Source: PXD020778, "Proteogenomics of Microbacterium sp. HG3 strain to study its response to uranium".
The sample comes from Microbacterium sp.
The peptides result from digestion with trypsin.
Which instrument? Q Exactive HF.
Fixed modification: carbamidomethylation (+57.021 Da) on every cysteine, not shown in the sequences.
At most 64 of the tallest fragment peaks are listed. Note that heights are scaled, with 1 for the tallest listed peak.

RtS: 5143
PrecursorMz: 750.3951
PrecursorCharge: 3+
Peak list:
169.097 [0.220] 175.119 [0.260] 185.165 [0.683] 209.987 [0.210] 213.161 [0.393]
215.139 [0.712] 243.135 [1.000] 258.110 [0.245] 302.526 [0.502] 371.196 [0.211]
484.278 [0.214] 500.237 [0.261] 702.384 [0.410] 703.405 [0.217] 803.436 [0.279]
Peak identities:
m/z 175.12: y1 +R
m/z 243.14: b2 +LE
m/z 371.20: b4 +AG
m/z 500.24: b5 +E
m/z 215.14: a2
m/z 258.11: int(EAG)
Ranked matches:
1. LEAGEIILAGSFTRPM[+15.9949]WVSR, 0.60